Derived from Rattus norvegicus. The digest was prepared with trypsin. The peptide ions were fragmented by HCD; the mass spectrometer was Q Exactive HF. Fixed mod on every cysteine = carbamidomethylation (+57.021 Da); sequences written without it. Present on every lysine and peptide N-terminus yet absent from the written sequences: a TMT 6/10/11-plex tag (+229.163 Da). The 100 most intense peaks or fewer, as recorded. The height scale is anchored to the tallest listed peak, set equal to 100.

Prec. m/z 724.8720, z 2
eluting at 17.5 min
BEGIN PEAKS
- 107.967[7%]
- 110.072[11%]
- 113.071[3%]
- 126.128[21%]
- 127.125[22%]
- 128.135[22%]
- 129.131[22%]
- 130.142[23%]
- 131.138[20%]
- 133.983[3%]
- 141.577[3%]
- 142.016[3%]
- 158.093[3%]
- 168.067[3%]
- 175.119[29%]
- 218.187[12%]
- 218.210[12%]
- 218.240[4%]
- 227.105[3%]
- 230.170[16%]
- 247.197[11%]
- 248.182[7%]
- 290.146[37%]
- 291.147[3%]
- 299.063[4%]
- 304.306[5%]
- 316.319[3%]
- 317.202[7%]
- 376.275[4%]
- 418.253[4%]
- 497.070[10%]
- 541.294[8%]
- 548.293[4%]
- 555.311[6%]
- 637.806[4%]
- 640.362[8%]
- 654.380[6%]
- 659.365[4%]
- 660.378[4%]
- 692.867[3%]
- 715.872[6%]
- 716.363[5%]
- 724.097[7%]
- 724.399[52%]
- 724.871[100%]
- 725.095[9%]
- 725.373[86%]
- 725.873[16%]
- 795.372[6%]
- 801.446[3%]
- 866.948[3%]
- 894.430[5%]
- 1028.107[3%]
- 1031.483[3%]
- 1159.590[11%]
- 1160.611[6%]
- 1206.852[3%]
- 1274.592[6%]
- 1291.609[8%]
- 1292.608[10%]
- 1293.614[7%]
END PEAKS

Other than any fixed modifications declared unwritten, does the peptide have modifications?
No.

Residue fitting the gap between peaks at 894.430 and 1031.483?
The gap is 137.053, which matches histidine (H), residue mass 137.059.

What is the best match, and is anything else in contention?
STHVFTAADDR
Estimated probability: 99%
Alternative assignments: none

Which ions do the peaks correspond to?
175.119 [y1]; 290.146 [y2]; 795.372 [y7]; 894.430 [y8]; 1031.483 [y9]; 317.202 [b1]; 418.253 [b2]; 555.311 [b3]; 654.380 [b4]; 801.446 [b5]; 1159.590 [b9]; 637.806 [b10++]; 158.093 [y1-NH3]; 715.872 [precursor-H2O++]; 716.363 [precursor-NH3++]; 724.871 [precursor++]; 110.072 [imm(H)]; 230.170 [tag ion]; 126.128 [reporter]; 127.125 [reporter]; 128.135 [reporter]; 129.131 [reporter]; 130.142 [reporter]; 131.138 [reporter]; 291.147 [y2 13C]; 725.373 [precursor++ 13C]; 725.873 [precursor++ 13C2]

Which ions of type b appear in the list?
b1, b2, b3, b4, b5, b9 and b10.

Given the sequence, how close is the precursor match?
The computed m/z is 724.8702; the error is therefore +2.5 ppm.